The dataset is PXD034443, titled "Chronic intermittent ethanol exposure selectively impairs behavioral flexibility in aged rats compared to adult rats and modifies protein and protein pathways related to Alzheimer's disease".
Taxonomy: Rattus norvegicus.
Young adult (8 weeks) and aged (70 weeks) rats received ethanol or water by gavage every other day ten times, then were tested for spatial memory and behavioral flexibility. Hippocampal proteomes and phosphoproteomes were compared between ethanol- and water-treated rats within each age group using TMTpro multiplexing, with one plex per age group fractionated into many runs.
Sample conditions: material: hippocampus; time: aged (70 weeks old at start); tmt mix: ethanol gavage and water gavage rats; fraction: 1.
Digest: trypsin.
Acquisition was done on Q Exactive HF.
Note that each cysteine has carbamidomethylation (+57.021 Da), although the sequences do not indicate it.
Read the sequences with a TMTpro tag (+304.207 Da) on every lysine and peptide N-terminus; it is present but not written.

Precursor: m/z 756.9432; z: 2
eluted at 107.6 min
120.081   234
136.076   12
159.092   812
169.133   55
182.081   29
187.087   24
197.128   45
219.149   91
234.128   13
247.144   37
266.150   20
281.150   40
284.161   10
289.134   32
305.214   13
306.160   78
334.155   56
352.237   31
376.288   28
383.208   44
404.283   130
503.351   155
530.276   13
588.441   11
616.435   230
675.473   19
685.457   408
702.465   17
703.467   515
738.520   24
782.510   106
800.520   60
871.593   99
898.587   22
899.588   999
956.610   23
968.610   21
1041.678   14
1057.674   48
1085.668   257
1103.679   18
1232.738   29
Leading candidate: VVLSPVWFVY
Confidence: 99%
Monoisotopic mass: 1511.8713 Da; Cleavages seen: 9 of 9; Source protein: NADH-cytochrome b5 reductase 3 (Cyb5r3, P20070); Position in protein: 11-20; Protein's organism: Rattus norvegicus; Neutral mass: 1511.872 Da; Stretches of unproven order: none
Peak assignments:
120.081   234 <imm. F>
136.076   12 <imm. Y>
159.092   812 <imm. W>
169.133   55 <int(PV-CO)>
182.081   29 <y1>
187.087   24 <?>
197.128   45 <int(PV)>
219.149   91 <int(FV-CO)>
234.128   13 <?>
247.144   37 <int(FV)>
266.150   20 <int(SPV-H2O)>
281.150   40 <y2>
284.161   10 <int(SPV)>
289.134   32 <?>
305.214   13 <cleaved tag>
306.160   78 <int(WF-CO)>
334.155   56 <int(WF)>
352.237   31 <?>
376.288   28 <a1>
383.208   44 <int(PVW)>
404.283   130 <b1>
503.351   155 <b2>
530.276   13 <int(PVWF)>
588.441   11 <a3>
616.435   230 <b3>
675.473   19 <a4>
685.457   408 <b4-H2O>
702.465   17 <?>
703.467   515 <b4>
738.520   24 <?>
782.510   106 <b5-H2O>
800.520   60 <b5>
871.593   99 <a6>
898.587   22 <?>
899.588   999 <b6>
956.610   23 <?>
968.610   21 <?>
1041.678   14 <?>
1057.674   48 <a7>
1085.668   257 <b7>
1103.679   18 <?>
1232.738   29 <b8>